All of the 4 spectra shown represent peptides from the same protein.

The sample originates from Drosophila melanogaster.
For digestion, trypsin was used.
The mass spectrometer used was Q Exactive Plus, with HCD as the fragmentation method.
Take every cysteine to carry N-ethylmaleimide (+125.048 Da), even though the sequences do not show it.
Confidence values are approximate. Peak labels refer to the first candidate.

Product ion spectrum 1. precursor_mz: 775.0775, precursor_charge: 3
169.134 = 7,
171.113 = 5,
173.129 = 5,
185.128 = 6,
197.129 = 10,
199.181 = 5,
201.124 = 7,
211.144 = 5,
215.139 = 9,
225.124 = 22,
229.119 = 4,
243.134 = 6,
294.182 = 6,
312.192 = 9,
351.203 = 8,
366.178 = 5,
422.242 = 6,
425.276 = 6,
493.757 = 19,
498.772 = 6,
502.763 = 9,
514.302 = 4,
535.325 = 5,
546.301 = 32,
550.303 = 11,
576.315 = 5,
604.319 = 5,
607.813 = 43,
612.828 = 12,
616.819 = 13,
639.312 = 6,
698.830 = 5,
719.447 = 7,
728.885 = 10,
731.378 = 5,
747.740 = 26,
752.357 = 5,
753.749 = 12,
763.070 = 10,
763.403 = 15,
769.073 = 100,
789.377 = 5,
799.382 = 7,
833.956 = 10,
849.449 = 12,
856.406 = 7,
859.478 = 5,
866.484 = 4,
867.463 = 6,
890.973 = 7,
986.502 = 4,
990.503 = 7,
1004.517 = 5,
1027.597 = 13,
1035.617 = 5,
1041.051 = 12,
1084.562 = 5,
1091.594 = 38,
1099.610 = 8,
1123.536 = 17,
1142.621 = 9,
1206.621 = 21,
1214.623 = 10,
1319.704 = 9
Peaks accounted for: 294.182 -> y_2 +FK | 351.203 -> y_3 +G | 422.242 -> y_4 +A | 535.325 -> y_5 +L | 719.447 -> y_7 +AL | 866.484 -> y_8 +M[+15.9949] | 1091.594 -> y_10 +PQ | 546.301 -> y_10^2 | 1206.621 -> y_11 +D | 1319.704 -> y_12 +I | 728.885 -> y_13^2 +H | 833.956 -> y_15^2 +PL | 890.973 -> y_16^2 +N | 1041.051 -> y_19^2 +GDK | 1084.562 -> y_20^2 +S | 243.134 -> b_2 +[+42.0106]-LS | 867.463 -> b_8 | 1004.517 -> b_9 +H | 502.763 -> b_9^2 | 616.819 -> b_11^2 +ID | 1027.597 -> y_10-64 | 514.302 -> y_10-64^2 | 1142.621 -> y_11-64 | 225.124 -> b_2-18 | 639.312 -> b_6-18 | 849.449 -> b_8-18 | 986.502 -> b_9-18 | 493.757 -> b_9-18^2 | 550.303 -> b_10-18^2 | 1214.623 -> b_11-18 | 607.813 -> b_11-18^2 | 215.139 -> a_2 | 753.749 -> parent-64^3 | 769.073 -> parent-18^3 | 185.128 -> internal AL | 201.124 -> internal ID-28 | 211.144 -> internal PL | 229.119 -> internal ID | 366.178 -> internal HID | 576.315 -> internal PLHID
Sequences that fit: {"[+42.0106]-LSGDKNPLHIDPQM[+15.9949]ALLAGFK": "highly likely"}

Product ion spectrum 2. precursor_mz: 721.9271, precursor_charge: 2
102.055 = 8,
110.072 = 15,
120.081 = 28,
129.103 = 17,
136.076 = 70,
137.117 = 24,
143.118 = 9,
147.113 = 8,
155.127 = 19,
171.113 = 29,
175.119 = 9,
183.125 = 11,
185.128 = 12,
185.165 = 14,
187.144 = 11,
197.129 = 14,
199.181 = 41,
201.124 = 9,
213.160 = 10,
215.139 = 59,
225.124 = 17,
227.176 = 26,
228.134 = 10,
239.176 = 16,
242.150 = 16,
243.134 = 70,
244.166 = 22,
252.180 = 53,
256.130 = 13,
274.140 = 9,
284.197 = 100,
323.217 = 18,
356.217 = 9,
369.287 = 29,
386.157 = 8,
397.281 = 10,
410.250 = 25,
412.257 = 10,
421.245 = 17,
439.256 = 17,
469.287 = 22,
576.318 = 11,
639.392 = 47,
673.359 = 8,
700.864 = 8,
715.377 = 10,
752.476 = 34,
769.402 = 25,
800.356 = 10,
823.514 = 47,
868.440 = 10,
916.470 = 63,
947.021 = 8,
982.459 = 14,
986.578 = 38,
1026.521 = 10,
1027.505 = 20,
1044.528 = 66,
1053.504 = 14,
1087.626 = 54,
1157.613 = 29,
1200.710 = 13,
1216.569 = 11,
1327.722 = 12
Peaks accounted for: 155.127 -> y_1 +K[+8.0142] | 469.287 -> y_5 | 639.392 -> y_7 +GI | 752.476 -> y_8 +L | 823.514 -> y_9 +A | 986.578 -> y_10 +Y | 1087.626 -> y_11 +T | 1200.710 -> y_12 +I | 243.134 -> b_2 +EL | 356.217 -> b_3 +I | 137.117 -> y_1-18 | 323.217 -> y_3-18 | 225.124 -> b_2-18 | 439.256 -> b_4-18 | 673.359 -> b_6-18 | 102.055 -> a_1 | 215.139 -> a_2 | 228.134 -> internal GIG | 242.150 -> internal ALG | 284.197 -> internal LGI | 136.076 -> immonium Y
Sequences that fit: {"ELITYALGIGASVK[+8.0142]": "highly likely"}

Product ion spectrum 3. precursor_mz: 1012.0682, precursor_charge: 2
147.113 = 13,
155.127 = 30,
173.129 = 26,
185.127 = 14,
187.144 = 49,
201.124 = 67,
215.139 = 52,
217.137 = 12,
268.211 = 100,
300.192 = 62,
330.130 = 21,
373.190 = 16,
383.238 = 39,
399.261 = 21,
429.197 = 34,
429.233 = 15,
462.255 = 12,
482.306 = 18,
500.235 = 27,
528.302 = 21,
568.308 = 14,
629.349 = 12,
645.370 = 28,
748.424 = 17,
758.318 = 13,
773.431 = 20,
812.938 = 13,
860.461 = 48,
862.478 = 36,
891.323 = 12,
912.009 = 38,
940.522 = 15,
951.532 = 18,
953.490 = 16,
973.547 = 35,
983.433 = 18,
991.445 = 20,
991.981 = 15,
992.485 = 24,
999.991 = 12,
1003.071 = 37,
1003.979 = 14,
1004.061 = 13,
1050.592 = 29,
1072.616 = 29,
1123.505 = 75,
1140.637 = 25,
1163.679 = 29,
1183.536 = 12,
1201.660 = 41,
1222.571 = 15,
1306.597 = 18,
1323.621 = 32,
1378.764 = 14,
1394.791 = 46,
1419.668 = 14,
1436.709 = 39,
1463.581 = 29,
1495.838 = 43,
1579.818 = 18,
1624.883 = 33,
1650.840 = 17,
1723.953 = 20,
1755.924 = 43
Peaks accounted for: 155.127 -> y_1 +K[+8.0142] | 268.211 -> y_2 +L | 383.238 -> y_3 +D | 482.306 -> y_4 +V | 645.370 -> y_5 +Y | 773.431 -> y_7 +GA | 860.461 -> y_8 +S | 973.547 -> y_9 +I | 1072.616 -> y_10 +V | 1201.660 -> y_11 +E | 1394.791 -> y_13 +GK[+8.0142] | 1495.838 -> y_14 +T | 748.424 -> y_14^2 | 1624.883 -> y_15 +E | 812.938 -> y_15^2 | 1723.953 -> y_16 +V | 862.478 -> y_16^2 | 912.009 -> y_17^2 +V | 201.124 -> b_2 +TV | 300.192 -> b_3 +V | 399.261 -> b_4 +V | 528.302 -> b_5 +E | 629.349 -> b_6 +T | 951.532 -> b_9 +GK[+8.0142]E | 1050.592 -> b_10 +V | 1163.679 -> b_11 +I | 1378.764 -> b_14 +SGA | 1755.924 -> b_17 +YVD | 173.129 -> a_2 | 1003.071 -> parent-18^2 | 429.233 -> internal VVET
Sequences that fit: {"TVVVETGK[+8.0142]EVISGAYVDLK[+8.0142]": "almost certain"}

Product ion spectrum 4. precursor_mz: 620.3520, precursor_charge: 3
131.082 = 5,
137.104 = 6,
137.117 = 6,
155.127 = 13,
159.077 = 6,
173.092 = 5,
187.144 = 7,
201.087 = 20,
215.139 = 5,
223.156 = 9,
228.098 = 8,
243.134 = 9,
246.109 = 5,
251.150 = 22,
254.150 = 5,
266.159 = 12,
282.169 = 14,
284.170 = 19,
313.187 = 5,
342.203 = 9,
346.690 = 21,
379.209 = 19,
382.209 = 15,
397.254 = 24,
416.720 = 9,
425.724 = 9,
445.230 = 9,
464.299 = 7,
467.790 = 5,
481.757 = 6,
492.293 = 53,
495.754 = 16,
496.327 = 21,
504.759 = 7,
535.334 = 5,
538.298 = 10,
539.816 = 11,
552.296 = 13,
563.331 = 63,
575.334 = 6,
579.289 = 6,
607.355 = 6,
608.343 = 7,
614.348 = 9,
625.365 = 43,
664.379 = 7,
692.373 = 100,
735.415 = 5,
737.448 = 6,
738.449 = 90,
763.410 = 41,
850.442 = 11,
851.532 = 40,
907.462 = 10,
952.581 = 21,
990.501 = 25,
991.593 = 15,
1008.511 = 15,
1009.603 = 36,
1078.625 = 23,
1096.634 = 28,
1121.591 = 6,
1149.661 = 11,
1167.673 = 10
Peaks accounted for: 155.127 -> y_1 +K[+8.0142] | 284.170 -> y_2 +E | 397.254 -> y_3 +L | 496.327 -> y_4 +V | 625.365 -> y_5 +E | 313.187 -> y_5^2 | 738.449 -> y_6 +L | 851.532 -> y_7 +L | 952.581 -> y_8 +T | 1009.603 -> y_9 +G | 1096.634 -> y_10 +S | 1167.673 -> y_11 +A | 251.150 -> b_2 +HL | 379.209 -> b_4 +GA | 492.293 -> b_5 +I | 563.331 -> b_6 +A | 282.169 -> b_6^2 | 692.373 -> b_7 +E | 346.690 -> b_7^2 | 763.410 -> b_8 +A | 382.209 -> b_8^2 | 850.442 -> b_9 +S | 425.724 -> b_9^2 | 907.462 -> b_10 +G | 1008.511 -> b_11 +T | 504.759 -> b_11^2 | 1121.591 -> b_12 +L | 137.117 -> y_1-18 | 266.159 -> y_2-18 | 607.355 -> y_5-18 | 608.343 -> y_5-17 | 467.790 -> y_8-18^2 | 991.593 -> y_9-18 | 1078.625 -> y_10-18 | 539.816 -> y_10-18^2 | 1149.661 -> y_11-18 | 575.334 -> y_11-18^2 | 416.720 -> b_9-18^2 | 445.230 -> b_10-18^2 | 990.501 -> b_11-18 | 495.754 -> b_11-18^2 | 552.296 -> b_12-18^2 | 223.156 -> a_2 | 464.299 -> a_5 | 535.334 -> a_6 | 664.379 -> a_7 | 735.415 -> a_8 | 614.348 -> parent-18^3 | 131.082 -> internal AS-28 | 159.077 -> internal AS | 173.092 -> internal AE-28 | 187.144 -> internal TL-28 | 201.087 -> internal AE | 215.139 -> internal TL | 228.098 -> internal SGT-18 | 243.134 -> internal LE | 246.109 -> internal SGT | 342.203 -> internal LEV
Sequences that fit: {"HLGAIAEASGTLLEVLEK[+8.0142]": "almost certain"}

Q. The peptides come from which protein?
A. Peroxisomal multifunctional enzyme type 2 (Mfe2, Q9VXJ0).

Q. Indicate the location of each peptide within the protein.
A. HLGAIAEASGTLLEVLEK (288-305), ELITYALGIGASVK (324-337), LSGDKNPLHIDPQMALLAGFK (493-513), TVVVETGKEVISGAYVDLK (574-592).

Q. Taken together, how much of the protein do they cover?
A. Coverage = 72/598 residues = 12%.